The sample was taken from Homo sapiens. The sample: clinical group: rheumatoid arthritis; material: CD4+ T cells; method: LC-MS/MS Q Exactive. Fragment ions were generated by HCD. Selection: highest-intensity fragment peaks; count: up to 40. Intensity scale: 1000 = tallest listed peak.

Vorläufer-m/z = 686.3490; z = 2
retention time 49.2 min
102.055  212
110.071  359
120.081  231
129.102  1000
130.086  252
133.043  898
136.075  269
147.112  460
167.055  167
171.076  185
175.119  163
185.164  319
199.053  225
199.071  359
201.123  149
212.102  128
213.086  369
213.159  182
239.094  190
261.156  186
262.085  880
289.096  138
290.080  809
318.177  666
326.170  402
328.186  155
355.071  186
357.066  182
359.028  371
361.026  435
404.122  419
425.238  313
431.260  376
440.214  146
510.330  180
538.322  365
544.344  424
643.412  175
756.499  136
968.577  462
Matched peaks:
147.112	y1
261.156	y2
318.177	y3
431.260	y4
544.344	y5
643.412	y6
756.499	y7
968.577	y9
290.080	b2
404.122	b3
129.102	y1-H2O
130.086	y1-NH3
133.043	a1
262.085	a2
185.164	int. IV-CO
212.102	int. NP
213.086	int. PD
213.159	int. IV
326.170	int. PDI
328.186	int. DIV
425.238	int. PDIV
440.214	int. NPDI
538.322	int. PDIVL
102.055	imm. E
Match: C(+57.02)ENPDIVLIGNK 99%
Cleavages seen: 9 of 11 | Species: Homo sapiens | Observed mass: 1370.683 Da